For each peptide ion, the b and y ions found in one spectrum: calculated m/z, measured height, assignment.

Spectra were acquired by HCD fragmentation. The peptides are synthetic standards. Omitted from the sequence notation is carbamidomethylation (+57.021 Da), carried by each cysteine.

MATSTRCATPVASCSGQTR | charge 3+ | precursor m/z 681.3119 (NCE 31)
<pre>
175.119|4% = y1
203.085|15% = b2
304.133|5% = b3
354.658|9% = y6²⁺
461.247|13% = y4
490.718|7% = b9²⁺
531.753|38% = y10²⁺
539.244|15% = b10²⁺
548.279|34% = y5
588.779|9% = b11²⁺
624.297|5% = b12²⁺
708.309|31% = y6
795.341|68% = y7
866.378|100% = y8
869.902|9% = y16²⁺
879.381|12% = b8
920.425|42% = y17²⁺
955.944|19% = y18²⁺
965.447|16% = y9
980.429|67% = b9
1062.500|61% = y10
1176.550|12% = b11
</pre>

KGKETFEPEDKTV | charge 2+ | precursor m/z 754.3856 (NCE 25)
<pre>
219.134|4% = y2
314.219|4% = b3
347.229|15% = y3
443.261|4% = b4
462.256|8% = y4
581.275|10% = b10²⁺
645.322|100% = b11²⁺
661.827|5% = y11²⁺
688.351|26% = y6
690.338|16% = y12²⁺
691.377|6% = b6
695.846|96% = b12²⁺
817.394|5% = y7
820.420|37% = b7
1046.515|12% = b9
1065.510|6% = y9
1161.542|21% = b10
1194.552|6% = y10
1289.637|5% = b11
</pre>

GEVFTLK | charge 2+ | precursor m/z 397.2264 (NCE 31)
<pre>
147.113|53% = y1
187.071|100% = b2
254.660|4% = y4²⁺
260.197|60% = y2
286.140|8% = b3
361.245|69% = y3
508.313|91% = y4
607.381|91% = y5
</pre>